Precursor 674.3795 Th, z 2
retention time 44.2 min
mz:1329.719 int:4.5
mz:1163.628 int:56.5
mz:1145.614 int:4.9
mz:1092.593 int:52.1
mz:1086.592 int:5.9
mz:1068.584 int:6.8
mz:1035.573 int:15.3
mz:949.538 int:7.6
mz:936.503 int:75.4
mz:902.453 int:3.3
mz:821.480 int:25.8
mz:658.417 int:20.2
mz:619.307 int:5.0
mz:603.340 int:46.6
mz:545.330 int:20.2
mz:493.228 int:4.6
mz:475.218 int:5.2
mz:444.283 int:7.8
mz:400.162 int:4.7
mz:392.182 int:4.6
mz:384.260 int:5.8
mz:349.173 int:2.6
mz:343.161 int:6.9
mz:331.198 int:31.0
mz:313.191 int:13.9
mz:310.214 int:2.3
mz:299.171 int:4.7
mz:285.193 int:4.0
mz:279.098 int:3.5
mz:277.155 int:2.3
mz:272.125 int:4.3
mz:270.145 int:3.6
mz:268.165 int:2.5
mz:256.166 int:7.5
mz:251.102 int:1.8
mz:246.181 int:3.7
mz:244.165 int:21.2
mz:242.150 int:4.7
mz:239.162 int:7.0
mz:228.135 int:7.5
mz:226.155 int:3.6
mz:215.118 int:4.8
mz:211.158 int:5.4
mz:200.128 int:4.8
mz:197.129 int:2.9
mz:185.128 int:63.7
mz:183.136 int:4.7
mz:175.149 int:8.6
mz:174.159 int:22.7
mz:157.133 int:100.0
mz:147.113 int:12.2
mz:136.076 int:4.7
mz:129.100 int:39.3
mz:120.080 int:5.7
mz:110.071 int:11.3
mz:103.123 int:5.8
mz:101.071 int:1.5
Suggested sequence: ALAGVDYLTISPK (prob. 0.99)
Modifications: none
Calculated mass: 1346.7446 Da
Precursor mass error: -0.1 ppm
Share of listed intensity explained: 71%
Bonds covered: 11 of 12
Neutral mass: 1346.744 Da
Fragment annotation: y(1) = 147.113, y(2) = 244.165, y(3) = 331.198, y(4) = 444.283, y(5) = 545.330, y(6) = 658.417, y(7) = 821.480, y(8) = 936.503, y(9) = 1035.573, y(10) = 1092.593, y(11) = 1163.628, b(2) = 185.128, b(3) = 256.166, b(4) = 313.191, y(2)-H2O = 226.155, y(11)-H2O = 1145.614, b(11)-H2O = 1086.592, a(2) = 157.133, a(4) = 285.193, int. AGV = 228.135, int. LAG = 242.150, int. DY-CO = 251.102, int. GVD = 272.125, int. YL = 277.155, int. DY = 279.098, int. AGVD = 343.161, int. DYL = 392.182, int. DYLT = 493.228, Y immonium = 136.076

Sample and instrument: The protease used was trypsin.